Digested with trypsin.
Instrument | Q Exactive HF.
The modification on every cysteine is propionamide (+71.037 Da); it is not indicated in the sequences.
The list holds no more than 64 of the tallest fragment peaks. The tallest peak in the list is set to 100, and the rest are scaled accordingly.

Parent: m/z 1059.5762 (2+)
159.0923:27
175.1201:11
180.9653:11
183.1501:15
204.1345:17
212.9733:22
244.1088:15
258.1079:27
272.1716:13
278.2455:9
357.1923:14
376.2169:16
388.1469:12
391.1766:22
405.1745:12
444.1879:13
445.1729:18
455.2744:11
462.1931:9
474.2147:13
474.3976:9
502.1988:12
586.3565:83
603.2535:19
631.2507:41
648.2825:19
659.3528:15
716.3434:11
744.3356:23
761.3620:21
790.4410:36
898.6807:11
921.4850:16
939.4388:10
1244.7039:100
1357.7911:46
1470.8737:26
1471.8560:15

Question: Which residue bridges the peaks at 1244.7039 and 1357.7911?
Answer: Subtraction gives 113.0872, which matches the residue mass of leucine or isoleucine (L/I) (113.0841).

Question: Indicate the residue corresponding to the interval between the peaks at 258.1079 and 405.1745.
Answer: Gap of 147.0666 observed, consistent with residue mass 147.0684 for phenylalanine (F).

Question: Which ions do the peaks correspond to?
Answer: y2 +GK = 204.13, y4 +TA = 376.22, y6 +PL = 586.36, y8 +GF = 790.44, y9 +M = 921.49, y12 +PLL = 1244.70, y13 +L = 1357.79, y14 +I = 1470.87, b2 +QE = 258.11, b3 +F = 405.17, b4 +G = 462.19, b5 +W = 648.28, b6 +I = 761.36, b3-NH3 = 388.15, b4-H2O = 444.19, b4-NH3 = 445.17, b5-NH3 = 631.25, b6-NH3 = 744.34, internal GW = 244.11, internal GWI = 357.19, internal FGW = 391.18, internal PLLMGF = 659.35, W immonium = 159.09

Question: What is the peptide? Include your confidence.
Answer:
#1 QEFGWILPLLMGFPLTAGK [near certain, 99%]

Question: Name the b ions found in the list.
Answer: b2, b3, b4, b5 and b6.